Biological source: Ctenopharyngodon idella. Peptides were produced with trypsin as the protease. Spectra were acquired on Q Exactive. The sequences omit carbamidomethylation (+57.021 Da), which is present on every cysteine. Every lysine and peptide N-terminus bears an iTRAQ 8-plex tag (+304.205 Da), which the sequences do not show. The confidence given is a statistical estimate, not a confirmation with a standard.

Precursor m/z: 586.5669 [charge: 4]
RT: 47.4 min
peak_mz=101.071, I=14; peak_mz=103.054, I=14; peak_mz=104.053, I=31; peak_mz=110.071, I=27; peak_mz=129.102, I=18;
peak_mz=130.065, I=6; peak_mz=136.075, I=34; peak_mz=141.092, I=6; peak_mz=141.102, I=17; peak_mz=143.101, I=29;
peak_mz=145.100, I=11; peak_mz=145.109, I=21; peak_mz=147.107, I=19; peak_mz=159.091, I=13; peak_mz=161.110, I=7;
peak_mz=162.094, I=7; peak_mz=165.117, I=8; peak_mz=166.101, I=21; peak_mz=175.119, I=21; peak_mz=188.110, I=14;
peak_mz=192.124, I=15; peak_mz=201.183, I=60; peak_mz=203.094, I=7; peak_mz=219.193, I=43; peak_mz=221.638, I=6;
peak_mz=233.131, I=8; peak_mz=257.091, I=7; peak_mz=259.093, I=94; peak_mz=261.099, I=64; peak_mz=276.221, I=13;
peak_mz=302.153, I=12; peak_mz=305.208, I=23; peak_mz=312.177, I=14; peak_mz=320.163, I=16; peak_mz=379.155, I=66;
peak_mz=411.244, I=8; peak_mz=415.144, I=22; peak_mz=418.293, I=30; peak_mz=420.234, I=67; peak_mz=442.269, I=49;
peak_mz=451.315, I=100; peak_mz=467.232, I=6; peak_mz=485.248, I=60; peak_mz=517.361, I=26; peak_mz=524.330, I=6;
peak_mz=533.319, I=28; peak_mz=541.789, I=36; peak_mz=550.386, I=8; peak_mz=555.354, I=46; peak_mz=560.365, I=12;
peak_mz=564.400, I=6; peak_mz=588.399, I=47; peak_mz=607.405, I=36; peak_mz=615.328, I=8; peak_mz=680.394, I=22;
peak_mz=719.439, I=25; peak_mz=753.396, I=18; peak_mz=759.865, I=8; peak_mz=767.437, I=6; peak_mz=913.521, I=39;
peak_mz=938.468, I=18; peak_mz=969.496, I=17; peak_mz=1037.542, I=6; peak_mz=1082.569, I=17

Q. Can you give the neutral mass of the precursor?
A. It is 2342.238 Da, since (m/z − 1.00728) × 4 gives that value.

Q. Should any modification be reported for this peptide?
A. No, none to report.

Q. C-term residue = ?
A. Lysine (K)

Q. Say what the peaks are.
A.
* 451.315 = y(1) +K
* 550.386 = y(2) +V
* 607.405 = y(3) +G
* 442.269 = b(1) +H
* 221.638 = b(1) 2+
* 555.354 = b(2) +I
* 767.437 = b(4) +PD
* 969.496 = b(6) +SD
* 485.248 = b(6) 2+
* 1082.569 = b(7) +L
* 541.789 = b(7) 2+
* 615.328 = b(8) 2+ +F
* 759.865 = b(11) 2+ +SSD
* 415.144 = int PDSD
* 110.071 = immonium H

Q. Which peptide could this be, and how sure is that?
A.
* HIPDSDLFSSDAFGVK, 0.99

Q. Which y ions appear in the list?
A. y1, y2 and y3.